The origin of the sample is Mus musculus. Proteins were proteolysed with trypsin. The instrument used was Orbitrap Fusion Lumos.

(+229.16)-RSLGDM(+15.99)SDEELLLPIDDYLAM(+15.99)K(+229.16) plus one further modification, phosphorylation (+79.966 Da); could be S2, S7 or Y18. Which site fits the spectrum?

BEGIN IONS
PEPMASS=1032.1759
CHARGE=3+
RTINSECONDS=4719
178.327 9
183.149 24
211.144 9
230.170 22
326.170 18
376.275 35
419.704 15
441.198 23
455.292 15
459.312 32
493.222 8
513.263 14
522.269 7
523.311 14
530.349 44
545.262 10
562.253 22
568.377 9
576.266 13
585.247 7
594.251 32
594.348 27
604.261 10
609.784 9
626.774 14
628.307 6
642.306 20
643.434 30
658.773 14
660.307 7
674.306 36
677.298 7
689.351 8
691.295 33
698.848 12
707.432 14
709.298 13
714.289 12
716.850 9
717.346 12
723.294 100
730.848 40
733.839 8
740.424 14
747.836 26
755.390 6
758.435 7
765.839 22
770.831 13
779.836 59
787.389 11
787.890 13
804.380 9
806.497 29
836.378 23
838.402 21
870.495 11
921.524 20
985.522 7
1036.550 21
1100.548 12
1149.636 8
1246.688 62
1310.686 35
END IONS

Localized to S2: (+229.16)-RS(+79.97)LGDM(+15.99)SDEELLLPIDDYLAM(+15.99)K(+229.16). Localization to S2 is in line with b5^2 at 419.704, b6^2 at 493.222 and b5 at 838.402; localization to S7 is not. b10^2 at 723.294, b11^2 at 779.836 and y9 at 1310.686: consistent with S2, not with Y18.

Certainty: 99%
Peak annotations: y1 = 376.28 | y2 = 523.31 | y3 = 594.35 | y4 = 707.43 | y5 = 870.50 | y6 = 985.52 | y7 = 1100.55 | y9 = 1310.69 | b5 = 838.40 | b5^2 = 419.70 | b6^2 = 493.22 | b8^2 = 594.25 | b9^2 = 658.77 | b10^2 = 723.29 | b11^2 = 779.84 | b12^2 = 836.38 | y2-CH4SO = 459.31 | y3-CH4SO = 530.35 | y4-CH4SO = 643.43 | y5-CH4SO = 806.50 | y6-CH4SO = 921.52 | y7-CH4SO = 1036.55 | y8-CH4SO = 1149.64 | y9-CH4SO = 1246.69 | b2-H3PO4 = 455.29 | b3-H3PO4 = 568.38 | b5-H3PO4 = 740.42 | b8-H3PO4^2 = 545.26 | b8-H2O^2 = 585.25 | b9-H3PO4^2 = 609.78 | b10-H3PO4^2 = 674.31 | b10-H2O^2 = 714.29 | b11-H3PO4^2 = 730.85 | b11-H2O^2 = 770.83 | b12-H3PO4^2 = 787.39 | internal-LP-CO = 183.15 | internal-LP = 211.14 | internal-PID = 326.17 | internal-PIDD = 441.20 | internal-PIDDY = 604.26 | internal-PIDDYL = 717.35 | tag ion = 230.17 | b12-H3PO4^2 iso1 = 787.89